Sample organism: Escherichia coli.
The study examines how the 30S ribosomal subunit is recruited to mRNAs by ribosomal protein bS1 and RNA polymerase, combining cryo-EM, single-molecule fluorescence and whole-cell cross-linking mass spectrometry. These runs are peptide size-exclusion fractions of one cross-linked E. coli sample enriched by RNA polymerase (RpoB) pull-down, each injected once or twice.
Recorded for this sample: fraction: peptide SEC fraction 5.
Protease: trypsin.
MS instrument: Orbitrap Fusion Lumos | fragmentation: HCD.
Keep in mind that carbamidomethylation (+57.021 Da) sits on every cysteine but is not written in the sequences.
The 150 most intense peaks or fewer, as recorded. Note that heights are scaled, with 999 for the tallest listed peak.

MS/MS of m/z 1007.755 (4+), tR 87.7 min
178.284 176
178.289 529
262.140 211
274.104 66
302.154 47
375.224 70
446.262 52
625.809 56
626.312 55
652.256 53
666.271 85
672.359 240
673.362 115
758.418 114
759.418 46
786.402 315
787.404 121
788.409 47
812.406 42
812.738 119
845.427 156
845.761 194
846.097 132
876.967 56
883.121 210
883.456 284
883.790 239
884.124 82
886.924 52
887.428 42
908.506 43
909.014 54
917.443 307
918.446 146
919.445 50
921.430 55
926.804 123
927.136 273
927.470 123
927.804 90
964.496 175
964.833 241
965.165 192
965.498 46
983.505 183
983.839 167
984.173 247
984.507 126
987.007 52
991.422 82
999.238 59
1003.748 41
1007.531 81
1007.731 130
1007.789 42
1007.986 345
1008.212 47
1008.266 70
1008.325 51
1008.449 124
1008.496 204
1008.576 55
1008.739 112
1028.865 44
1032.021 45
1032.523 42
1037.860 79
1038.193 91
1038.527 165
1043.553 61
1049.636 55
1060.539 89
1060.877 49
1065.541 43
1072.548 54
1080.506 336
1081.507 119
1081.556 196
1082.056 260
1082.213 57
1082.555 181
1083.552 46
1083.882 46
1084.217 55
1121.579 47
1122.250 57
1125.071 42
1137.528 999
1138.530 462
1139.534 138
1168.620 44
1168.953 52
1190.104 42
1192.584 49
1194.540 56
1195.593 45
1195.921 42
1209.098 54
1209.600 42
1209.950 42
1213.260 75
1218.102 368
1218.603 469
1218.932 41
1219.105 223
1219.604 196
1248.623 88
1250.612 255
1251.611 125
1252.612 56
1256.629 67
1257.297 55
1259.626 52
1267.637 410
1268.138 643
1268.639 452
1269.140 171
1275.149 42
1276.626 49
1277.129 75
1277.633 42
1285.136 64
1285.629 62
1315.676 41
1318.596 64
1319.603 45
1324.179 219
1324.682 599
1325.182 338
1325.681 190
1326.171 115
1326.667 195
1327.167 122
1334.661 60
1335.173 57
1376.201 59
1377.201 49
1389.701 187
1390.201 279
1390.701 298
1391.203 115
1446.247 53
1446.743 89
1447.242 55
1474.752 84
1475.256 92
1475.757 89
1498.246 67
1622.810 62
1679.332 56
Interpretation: ELDWEKTDGLMPVIVQHAVSGEVLMLGYMNPEALDK
Chance of being right: 0.90
Could also be: none found
Monoisotopic mass: 4026.9781 Da
Intensity explained: 70%
Bonds covered: 16 of 35
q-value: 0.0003
Protein match: Histidine biosynthesis bifunctional protein HisIE (hisI, Q9S5G3)
Species: Escherichia coli
Precursor neutral mass: 4026.991 Da
Identified fragments:
ion	m/z
y10+	1137.528
b23++ M+1	1268.138
b24++ M+1	1324.682
b22++ M+1	1218.603
y10+ M+1	1138.530
b23++ M+2	1268.639
b23++	1267.637
b22++	1218.102
b24++ M+2	1325.182
y9+	1080.506
y7+	786.402
y8+	917.443
b25++ M+2	1390.701
b24+++ M+1	883.456
b25++ M+1	1390.201
b25+++ M+1	927.136
b19++ M+1	1082.056
y11+	1250.612
b26+++ M+1	964.833
y6+	672.359
b24+++ M+2	883.790
b22++ M+2	1219.105
b24++	1324.179
y2+	262.140
b24+++	883.121
b19++	1081.556
b22++ M+3	1219.604
b23+++ M+1	845.761
b26+++ M+2	965.165
b24++ M+3	1325.681
b25++	1389.701
b19++ M+2	1082.555
b26+++	964.496
b23++ M+3	1269.140
b28+++ M+2	1038.527
b23+++	845.427
y8+ M+1	918.446
y10+ M+2	1139.534
b23+++ M+2	846.097
y11+ M+1	1251.611
b25+++	926.804
b25+++ M+2	927.470
y7+ M+1	787.404
y9+ M+1	1081.507
b22+++ M+1	812.738
y6+ M+1	673.362
b25++ M+3	1391.203
b27++ M+1	1475.256
b28+++ M+1	1038.193
b25+++ M+3	927.804
b26++ M+1	1446.743
b27++ M+2	1475.757
b27++	1474.752
b24+++ M+3	884.124
b28+++	1037.860
y3+	375.224
internal-TDG	274.104
b11+	1318.596
y11++	625.809
y11+ M+2	1252.612
b26++ M+2	1447.242
y11++ M+1	626.312
b22-H2O++	1209.098
b19-H2O++	1072.548
b26++	1446.247
y4+	446.262
y8+ M+2	919.445
y22-NH3++	1192.584
y7+ M+2	788.409
internal-GLM	302.154
b26+++ M+3	965.498
b11+ M+1	1319.603
b18++	1032.021
b22+++	812.406
b22-H2O++ M+1	1209.600
b18++ M+1	1032.523
b20++	1125.071
b24-NH3++	1315.676